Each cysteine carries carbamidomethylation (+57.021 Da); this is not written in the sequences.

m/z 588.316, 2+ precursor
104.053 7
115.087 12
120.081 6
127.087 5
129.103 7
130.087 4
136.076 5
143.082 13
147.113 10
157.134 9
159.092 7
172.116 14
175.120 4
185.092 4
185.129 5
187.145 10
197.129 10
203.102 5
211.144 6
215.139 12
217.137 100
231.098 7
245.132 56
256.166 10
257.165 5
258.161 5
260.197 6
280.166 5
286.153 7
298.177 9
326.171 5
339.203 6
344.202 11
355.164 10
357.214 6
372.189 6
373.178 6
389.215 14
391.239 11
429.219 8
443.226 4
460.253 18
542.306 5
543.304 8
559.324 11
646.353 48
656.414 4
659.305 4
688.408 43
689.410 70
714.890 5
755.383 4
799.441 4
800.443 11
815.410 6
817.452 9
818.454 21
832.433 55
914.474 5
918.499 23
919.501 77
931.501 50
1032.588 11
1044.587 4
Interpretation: MIVWSVANQK [99%]
Modifications: none | Elemental formula: C53H86N14O14S | Bond coverage: 8 of 9 | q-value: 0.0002 | Source protein: ParA family protein (VC_2061, Q9KQD9) | Stretches of unproven order: N8-Q9
Ion assignments: 147.113 [y1]; 389.215 [y3]; 460.253 [y4]; 559.324 [y5]; 280.166 [y5 2+]; 646.353 [y6]; 832.433 [y7]; 931.501 [y8]; 1044.587 [y9]; 245.132 [b2]; 344.202 [b3]; 129.103 [y1-H2O]; 130.087 [y1-NH3]; 372.189 [y3-NH3]; 443.226 [y4-NH3]; 815.410 [y7-NH3]; 914.474 [y8-NH3]; 217.137 [a2]; 104.053 [immonium M]; 159.092 [immonium W]
Further peaks fit a co-eluting peptide: AAITEPSIMLK, charge 2, m/z 587.33; its peaks: 143.082 [b2]; 256.166 [b3]; 260.197 [y2]; 357.214 [b4]; 391.239 [y3]; 688.408 [y6]; 817.452 [y7]; 918.499 [y8]

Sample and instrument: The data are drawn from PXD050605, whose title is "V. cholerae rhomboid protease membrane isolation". Sampled organism(s): Vibrio cholerae O1 biovar El Tor str. N16961. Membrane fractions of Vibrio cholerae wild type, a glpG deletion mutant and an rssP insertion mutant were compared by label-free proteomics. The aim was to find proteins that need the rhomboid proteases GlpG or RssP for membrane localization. Recorded for this sample: strain: N16961; material: membrane fraction; fraction: gel band 10. Digestion was done with trypsin. Source instrument: Orbitrap Fusion Lumos.